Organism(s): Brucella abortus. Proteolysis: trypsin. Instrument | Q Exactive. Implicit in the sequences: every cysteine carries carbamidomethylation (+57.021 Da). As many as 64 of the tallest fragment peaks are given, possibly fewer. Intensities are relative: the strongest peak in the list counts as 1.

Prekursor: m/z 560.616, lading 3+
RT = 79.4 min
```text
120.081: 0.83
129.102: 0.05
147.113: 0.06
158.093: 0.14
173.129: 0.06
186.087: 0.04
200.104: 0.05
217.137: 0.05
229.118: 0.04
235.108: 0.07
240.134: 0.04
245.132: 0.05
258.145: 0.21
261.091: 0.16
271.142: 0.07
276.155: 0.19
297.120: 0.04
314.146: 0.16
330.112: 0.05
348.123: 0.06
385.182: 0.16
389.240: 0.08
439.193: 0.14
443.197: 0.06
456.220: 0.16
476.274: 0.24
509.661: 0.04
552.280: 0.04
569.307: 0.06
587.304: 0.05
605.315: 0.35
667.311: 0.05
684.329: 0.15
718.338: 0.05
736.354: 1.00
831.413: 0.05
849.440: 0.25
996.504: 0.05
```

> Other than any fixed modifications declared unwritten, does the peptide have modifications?
No, none.

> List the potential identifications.
1. NAQAALDFIMESIEK - confident, 99%

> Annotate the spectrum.
120.08 → Imm-F
129.10 → y1-H2O
147.11 → y1
158.09 → a2
186.09 → b2
200.10 → AQ internal
217.14 → IM-CO internal
229.12 → LD internal
245.13 → IM internal
258.15 → y2-H2O
261.09 → ME internal
271.14 → AQA internal
276.16 → y2
297.12 → b3-NH3
314.15 → b3
330.11 → MES-H2O internal
348.12 → MES internal
385.18 → b4
389.24 → y3
439.19 → b5-NH3
456.22 → b5
476.27 → y4
552.28 → b6-NH3
569.31 → b6
587.30 → y5-H2O
605.32 → y5
667.31 → b7-NH3
684.33 → b7
718.34 → y6-H2O
736.35 → y6
849.44 → y7
996.50 → y8

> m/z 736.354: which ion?
m/z 736.354 is assigned as y6, that is, the last 6 residues (MESIEK), charge 1+.

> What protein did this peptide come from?
Enolase (eno, Q57D07), residues 213 to 227.

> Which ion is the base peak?
The ion y6 accounts for m/z 736.354: the last 6 residues (MESIEK), charge 1+.